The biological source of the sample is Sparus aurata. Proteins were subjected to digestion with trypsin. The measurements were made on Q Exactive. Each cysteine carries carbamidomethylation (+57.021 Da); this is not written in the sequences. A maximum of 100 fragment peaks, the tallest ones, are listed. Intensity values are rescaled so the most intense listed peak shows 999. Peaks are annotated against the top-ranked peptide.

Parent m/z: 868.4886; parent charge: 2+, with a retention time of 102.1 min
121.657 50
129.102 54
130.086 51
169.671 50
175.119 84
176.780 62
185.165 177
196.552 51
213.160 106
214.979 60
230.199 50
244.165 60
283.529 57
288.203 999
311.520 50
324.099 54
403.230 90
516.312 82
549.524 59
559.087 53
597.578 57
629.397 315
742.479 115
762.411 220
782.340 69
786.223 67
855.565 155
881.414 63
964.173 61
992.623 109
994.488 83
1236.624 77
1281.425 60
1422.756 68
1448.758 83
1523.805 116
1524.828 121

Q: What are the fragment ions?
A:
| m/z | ion |
|---|---|
| 175.119 | y1 |
| 185.165 | a2 |
| 213.160 | b2 |
| 288.203 | y2 |
| 403.230 | y3 |
| 516.312 | y4 |
| 629.397 | y5 |
| 742.479 | y6 |
| 762.411 | y14^2+ |
| 855.565 | y7 |
| 881.414 | b9 |
| 992.623 | y8 |
| 994.488 | b10 |
| 1422.756 | y13 |
| 1523.805 | y14 |

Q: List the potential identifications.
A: IVTGGSDNHLILLDLR
Match confidence: 0.99

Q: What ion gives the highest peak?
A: The m/z 288.203 peak is y2, meaning the last 2 residues (LR), charge 1+.

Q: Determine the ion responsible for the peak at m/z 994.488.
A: The signal at m/z 994.488 corresponds to b10, namely the first 10 residues (IVTGGSDNHL), charge 1+.

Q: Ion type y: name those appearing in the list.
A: y1, y2, y3, y4, y5, y6, y7, y8, y13 and y14.